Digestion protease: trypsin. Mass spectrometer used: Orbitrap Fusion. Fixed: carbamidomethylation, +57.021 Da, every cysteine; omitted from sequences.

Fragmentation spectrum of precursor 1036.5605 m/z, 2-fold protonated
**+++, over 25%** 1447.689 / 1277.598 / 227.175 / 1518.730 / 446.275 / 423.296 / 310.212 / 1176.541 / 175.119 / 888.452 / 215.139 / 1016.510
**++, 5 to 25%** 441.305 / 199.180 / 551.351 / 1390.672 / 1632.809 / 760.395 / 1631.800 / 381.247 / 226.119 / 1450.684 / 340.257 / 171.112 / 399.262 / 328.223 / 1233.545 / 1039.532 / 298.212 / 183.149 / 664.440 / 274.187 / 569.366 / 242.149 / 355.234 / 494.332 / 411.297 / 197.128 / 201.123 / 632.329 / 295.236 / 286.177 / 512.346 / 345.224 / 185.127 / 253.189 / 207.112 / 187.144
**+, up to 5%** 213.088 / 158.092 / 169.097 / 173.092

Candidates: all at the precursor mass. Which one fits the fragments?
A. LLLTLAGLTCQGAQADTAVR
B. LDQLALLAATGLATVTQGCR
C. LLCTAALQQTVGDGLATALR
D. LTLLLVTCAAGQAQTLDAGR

(A)
Per candidate, the matched b and y ions number 17 for A, 1 for B, 2 for C and 9 for D.

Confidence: 99%
Matched peaks:
175.119  y1
274.187  y2
345.224  y3
446.275  y4
632.329  y6
760.395  y7
888.452  y9
1016.510  y10
1176.541  y11
1277.598  y12
1390.672  y13
1447.689  y14
1518.730  y15
1631.800  y16
227.175  b2
340.257  b3
441.305  b4
158.092  y1-NH3
423.296  b4-H2O
664.440  b7-H2O
199.180  a2
171.112  internal-GL
173.092  internal-TA
185.127  internal-LA
187.144  internal-LT-CO
197.128  internal-LT-H2O
215.139  internal-LT
242.149  internal-LAG
286.177  internal-TLA
310.212  internal-LLT-H2O
328.223  internal-LLT
355.234  internal-LAGL
399.262  internal-LTLA
1632.809  y16+i